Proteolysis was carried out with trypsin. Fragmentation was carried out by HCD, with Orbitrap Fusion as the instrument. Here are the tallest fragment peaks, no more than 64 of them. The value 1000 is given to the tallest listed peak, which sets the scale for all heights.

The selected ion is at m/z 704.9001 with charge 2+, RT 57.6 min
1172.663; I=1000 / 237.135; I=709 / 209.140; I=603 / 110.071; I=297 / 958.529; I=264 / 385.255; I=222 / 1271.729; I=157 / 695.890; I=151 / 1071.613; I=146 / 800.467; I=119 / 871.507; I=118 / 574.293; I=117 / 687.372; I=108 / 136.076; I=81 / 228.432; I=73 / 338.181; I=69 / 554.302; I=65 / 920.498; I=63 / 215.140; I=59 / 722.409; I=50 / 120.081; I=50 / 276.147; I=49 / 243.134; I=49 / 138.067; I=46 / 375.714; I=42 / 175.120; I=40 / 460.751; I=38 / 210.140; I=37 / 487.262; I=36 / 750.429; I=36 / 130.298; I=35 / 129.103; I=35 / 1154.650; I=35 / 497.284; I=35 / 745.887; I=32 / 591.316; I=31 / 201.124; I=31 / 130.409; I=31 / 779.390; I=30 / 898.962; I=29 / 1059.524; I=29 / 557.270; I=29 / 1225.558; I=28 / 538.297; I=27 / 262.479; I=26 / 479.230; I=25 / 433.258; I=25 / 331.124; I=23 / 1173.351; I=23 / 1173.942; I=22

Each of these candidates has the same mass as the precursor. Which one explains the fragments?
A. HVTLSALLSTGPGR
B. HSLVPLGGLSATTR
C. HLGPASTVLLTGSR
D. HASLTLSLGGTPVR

Answer: A

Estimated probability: 99%
Explained peaks: y12 = 1172.663, b2 = 237.135, a2 = 209.140, imm(H) = 110.071, y10 = 958.529, y13 = 1271.729, precursor-18^2 = 695.890, y11 = 1071.613, y8 = 800.467, y9 = 871.507, y6 = 574.293, y7 = 687.372, b3 = 338.181, int(TL) = 215.140, y1 = 175.120, y5 = 487.262, y12-18 = 1154.650, int(VT) = 201.124, y6-17 = 557.270, b5 = 538.297, b4-18 = 433.258